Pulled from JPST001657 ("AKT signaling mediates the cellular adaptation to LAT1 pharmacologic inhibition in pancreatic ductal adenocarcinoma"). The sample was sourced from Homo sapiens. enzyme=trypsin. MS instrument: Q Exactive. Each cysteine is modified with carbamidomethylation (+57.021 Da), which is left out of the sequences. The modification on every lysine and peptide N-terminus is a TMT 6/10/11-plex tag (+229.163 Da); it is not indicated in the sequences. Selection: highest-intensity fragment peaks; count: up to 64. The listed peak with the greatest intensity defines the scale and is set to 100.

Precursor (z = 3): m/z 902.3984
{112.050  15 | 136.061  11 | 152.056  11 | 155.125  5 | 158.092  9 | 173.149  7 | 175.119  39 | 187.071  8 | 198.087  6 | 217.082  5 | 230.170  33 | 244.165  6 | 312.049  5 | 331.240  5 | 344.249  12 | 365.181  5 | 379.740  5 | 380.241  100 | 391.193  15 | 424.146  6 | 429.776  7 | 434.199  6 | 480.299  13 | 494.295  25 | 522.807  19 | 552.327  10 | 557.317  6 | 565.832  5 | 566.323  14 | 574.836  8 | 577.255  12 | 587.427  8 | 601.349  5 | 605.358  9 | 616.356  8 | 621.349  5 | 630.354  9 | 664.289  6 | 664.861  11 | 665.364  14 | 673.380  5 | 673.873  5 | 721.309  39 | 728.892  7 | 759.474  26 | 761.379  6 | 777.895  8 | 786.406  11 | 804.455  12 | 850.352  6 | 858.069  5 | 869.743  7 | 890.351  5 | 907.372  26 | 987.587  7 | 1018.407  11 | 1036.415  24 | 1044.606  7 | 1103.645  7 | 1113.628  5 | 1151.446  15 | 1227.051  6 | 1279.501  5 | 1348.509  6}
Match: KGDVEGSQS(ph)QDEGEGSGESER (70%); else KGDVEGS(ph)QSQDEGEGSGESER (20%)
The fragments leave the site open.
Protein: Structural maintenance of chromosomes protein 3 (SMC3, Q9UQE7); Protein positions: 1059-1079; Neutral mass: 2704.173 Da
Explained peaks, taking the likeliest candidate:
175.119,y1+
391.193,y3+
577.255,y5+
664.289,y6+
721.309,y7+
850.352,y8+
907.372,y9+
1036.415,y10+
1151.446,y11+
1279.501,y12+
587.427,b1+
759.474,b3+
380.241,b3++
429.776,b4++
987.587,b5+
494.295,b5++
1044.606,b6+
522.807,b6++
566.323,b7++
630.354,b8++
158.092,y1-NH3+
890.351,y9-NH3+
1018.407,y10-H2O+
1113.628,b7-H2O+
557.317,b7-H2O++
621.349,b8-H2O++
664.861,b9-H3PO4++
728.892,b10-H3PO4++
786.406,b11-H3PO4++
869.743,prec-H3PO4+++
187.071,int(EG)
217.082,int(ES)
230.170,whole tag
665.364,b9-H3PO4++ iso1